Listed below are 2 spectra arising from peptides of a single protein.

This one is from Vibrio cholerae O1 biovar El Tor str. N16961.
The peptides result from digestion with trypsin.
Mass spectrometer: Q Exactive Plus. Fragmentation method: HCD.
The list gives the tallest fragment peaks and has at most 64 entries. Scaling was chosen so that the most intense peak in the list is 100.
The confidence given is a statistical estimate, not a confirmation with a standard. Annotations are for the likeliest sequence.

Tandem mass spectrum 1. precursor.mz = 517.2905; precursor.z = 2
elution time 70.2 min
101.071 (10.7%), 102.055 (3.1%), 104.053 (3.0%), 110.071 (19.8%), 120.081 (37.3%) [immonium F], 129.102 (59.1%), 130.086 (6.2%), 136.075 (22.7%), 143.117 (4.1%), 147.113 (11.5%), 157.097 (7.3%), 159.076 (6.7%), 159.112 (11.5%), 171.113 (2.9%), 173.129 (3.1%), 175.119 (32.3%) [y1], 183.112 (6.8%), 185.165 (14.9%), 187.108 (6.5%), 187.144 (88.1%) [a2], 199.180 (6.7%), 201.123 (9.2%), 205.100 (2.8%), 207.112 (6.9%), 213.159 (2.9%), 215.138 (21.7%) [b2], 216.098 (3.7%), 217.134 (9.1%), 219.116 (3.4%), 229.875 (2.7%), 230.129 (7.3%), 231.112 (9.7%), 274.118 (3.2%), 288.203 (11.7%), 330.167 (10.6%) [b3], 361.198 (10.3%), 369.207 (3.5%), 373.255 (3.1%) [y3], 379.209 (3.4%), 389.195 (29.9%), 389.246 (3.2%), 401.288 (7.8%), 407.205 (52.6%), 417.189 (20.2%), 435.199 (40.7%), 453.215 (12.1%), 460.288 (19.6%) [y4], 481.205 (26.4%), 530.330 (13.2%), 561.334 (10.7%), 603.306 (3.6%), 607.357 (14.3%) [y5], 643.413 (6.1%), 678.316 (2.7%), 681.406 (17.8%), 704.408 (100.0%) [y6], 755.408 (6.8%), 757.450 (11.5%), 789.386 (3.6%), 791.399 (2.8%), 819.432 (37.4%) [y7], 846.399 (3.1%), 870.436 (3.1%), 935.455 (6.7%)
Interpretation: TLDPFSVVR
Posterior probability: 0.90

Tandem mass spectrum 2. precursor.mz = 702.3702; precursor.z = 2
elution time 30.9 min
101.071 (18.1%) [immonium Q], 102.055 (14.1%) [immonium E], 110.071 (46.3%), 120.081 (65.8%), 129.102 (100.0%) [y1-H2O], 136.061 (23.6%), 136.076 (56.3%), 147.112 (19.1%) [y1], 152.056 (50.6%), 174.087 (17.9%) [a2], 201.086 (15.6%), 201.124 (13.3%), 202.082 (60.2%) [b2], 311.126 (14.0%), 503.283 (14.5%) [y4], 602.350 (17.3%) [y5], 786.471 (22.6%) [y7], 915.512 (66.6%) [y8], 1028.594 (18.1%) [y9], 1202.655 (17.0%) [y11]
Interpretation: NSSSIEAIVQVEK
Posterior probability: 0.99

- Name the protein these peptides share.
  Transcriptional regulator, LysR family (VC_A1020, Q9KKT0).

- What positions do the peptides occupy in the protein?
  NSSSIEAIVQVEK (274-286), TLDPFSVVR (290-298).

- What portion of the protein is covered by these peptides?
  7% of the protein: 22 of 306 residues.